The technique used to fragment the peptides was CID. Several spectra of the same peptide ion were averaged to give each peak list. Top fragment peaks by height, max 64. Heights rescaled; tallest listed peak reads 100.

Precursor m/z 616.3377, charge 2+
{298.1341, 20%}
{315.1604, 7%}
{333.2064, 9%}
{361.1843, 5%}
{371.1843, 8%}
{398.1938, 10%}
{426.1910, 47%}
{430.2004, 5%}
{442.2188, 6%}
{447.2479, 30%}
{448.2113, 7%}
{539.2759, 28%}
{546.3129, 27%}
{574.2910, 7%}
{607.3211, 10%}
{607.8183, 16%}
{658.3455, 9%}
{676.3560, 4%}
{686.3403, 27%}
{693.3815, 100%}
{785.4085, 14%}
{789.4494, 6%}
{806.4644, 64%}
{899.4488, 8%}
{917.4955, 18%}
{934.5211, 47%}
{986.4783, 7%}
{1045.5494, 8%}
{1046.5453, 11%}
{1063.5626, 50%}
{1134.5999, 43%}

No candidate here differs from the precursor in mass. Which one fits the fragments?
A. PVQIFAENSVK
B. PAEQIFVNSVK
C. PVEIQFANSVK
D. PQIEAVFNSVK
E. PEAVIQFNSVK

(B)
Per candidate, the matched b and y ions number 6 for A, 15 for B, 6 for C, 8 for D and 8 for E.

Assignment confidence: near certain
Explained peaks:
y6+ 693.3815
y7+ 806.4644
y9+ 1063.5626
y8+ 934.5211
b4+ 426.1910
y10+ 1134.5999
y4+ 447.2479
b5+ 539.2759
b6+ 686.3403
y5+ 546.3129
b3+ 298.1341
y8-NH3+ 917.4955
precursor-NH3++ 607.8183
b7+ 785.4085
y9-NH3+ 1046.5453
a4+ 398.1938
precursor-H2O++ 607.3211
y3+ 333.2064
a6+ 658.3455
y9-H2O+ 1045.5494
b8+ 899.4488
int. EQI 371.1843
int. FVNS 448.2113
b9+ 986.4783
int. AEQI 442.2188
int. FVN 361.1843
y6-NH3+ 676.3560